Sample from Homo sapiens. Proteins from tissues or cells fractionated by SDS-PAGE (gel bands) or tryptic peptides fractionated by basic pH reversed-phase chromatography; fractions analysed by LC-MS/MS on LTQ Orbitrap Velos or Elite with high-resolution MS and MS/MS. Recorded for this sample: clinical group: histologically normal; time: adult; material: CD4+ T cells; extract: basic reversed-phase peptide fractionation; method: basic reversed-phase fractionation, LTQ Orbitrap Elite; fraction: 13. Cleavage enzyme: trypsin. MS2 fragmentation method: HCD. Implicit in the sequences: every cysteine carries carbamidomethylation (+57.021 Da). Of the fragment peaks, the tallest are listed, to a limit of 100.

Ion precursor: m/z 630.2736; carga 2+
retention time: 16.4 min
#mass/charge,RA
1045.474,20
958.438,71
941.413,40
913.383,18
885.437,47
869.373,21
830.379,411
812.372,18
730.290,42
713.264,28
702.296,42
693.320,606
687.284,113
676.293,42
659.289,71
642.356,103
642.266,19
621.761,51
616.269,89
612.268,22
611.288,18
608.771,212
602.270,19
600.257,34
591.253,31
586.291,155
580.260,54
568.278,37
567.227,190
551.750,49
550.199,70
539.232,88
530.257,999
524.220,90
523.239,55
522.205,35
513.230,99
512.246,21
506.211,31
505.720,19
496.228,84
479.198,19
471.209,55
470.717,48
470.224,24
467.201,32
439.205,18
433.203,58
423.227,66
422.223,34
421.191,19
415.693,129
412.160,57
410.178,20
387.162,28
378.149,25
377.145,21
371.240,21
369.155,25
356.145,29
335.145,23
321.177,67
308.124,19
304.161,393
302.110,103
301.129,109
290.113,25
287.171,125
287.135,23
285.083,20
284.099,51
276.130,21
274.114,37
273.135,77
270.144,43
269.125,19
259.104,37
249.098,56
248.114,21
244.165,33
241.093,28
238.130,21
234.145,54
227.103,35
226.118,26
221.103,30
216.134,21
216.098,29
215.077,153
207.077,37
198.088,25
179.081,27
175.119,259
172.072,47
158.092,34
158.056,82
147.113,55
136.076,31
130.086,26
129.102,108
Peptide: (carb)-GGGSQHYPEER (prob. 99%)
Modifications: carbamylation on the N-terminus | Elemental formula: C51H74N18O20 | Bond coverage: 10 of 10 | Protein's organism: Homo sapiens | Stretches of unproven order: none
Identified fragments:
- imm(Y), 136.076
- b2, 158.056
- y1-17, 158.092
- y1, 175.119
- SQ-18 internal, 198.088
- b3, 215.077
- SQ internal, 216.098
- PE internal, 227.103
- HY-28 internal, 273.135
- a4, 274.114
- b4-18, 284.099
- y2-17, 287.135
- HY internal, 301.129
- b4, 302.110
- y2, 304.161
- PEE internal, 356.145
- GSQH internal, 410.178
- b5-18, 412.160
- y6^2, 415.693
- y3, 433.203
- y7-18^2, 470.717
- y7-17^2, 471.209
- y4-18, 512.246
- y4-17, 513.230
- y8^2, 523.239
- y4, 530.257
- a6, 539.232
- b6-17, 550.199
- y9^2, 551.750
- b6, 567.227
- y10^2, 580.260
- precursor-17^2, 621.761
- y5-17, 676.293
- y5, 693.320
- a7, 702.296
- b7-17, 713.264
- b7, 730.290
- y6-18, 812.372
- y6, 830.379
- y7-17, 941.413
- y7, 958.438
- y8, 1045.474